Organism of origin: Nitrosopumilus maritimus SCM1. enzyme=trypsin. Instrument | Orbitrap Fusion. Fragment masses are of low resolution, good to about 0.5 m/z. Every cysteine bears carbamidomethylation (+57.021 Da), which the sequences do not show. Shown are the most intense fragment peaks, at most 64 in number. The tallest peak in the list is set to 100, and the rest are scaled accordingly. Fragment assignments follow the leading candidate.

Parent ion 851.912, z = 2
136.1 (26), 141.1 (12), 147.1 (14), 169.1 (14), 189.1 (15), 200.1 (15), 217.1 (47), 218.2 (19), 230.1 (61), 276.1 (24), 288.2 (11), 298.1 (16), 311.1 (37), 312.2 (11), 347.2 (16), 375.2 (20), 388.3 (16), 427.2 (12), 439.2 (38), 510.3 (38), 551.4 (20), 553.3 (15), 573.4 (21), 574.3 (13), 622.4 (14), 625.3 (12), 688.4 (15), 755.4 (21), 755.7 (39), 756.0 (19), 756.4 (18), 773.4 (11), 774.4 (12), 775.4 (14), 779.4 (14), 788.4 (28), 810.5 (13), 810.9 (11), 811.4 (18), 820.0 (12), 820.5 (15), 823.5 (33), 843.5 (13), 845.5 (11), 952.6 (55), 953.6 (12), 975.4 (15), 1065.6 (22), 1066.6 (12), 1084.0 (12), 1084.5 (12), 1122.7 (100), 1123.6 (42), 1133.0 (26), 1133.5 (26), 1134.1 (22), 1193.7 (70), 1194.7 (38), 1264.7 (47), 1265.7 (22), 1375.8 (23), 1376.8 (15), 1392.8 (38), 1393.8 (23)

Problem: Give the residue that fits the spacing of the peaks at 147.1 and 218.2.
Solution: The two peaks differ by 71.1; this matches alanine (A), residue mass 71.0.

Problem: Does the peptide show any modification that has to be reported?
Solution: Yes. To be listed: oxidation on M2.

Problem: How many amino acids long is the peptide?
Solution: 16 residues in total.

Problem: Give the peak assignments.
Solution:
147.1  y1
218.2  y2
388.3  y4
551.4  y5
622.4  y6
823.5  y8
952.6  y9
1065.6  y10
1122.7  y11
1193.7  y12
1264.7  y13
1392.8  y14
311.1  b2
439.2  b3
510.3  b4
200.1  y2-H2O
1375.8  y14-NH3
553.3  a5
953.6  y9 isotope
1066.6  y10 isotope
1123.6  y11 isotope
1194.7  y12 isotope
1265.7  y13 isotope
1376.8  y14-NH3 isotope
1393.8  y14 isotope

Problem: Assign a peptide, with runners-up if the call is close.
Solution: YM(ox)QAAGIESNAYGLAK (confidence 99%)

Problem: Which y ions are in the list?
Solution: y1, y2, y4, y5, y6, y8, y9, y10, y11, y12, y13 and y14.

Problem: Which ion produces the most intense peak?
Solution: The identity of the m/z 1122.7 peak is y11: the last 11 residues (GIESNAYGLAK), charge 1+.

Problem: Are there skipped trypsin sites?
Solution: None.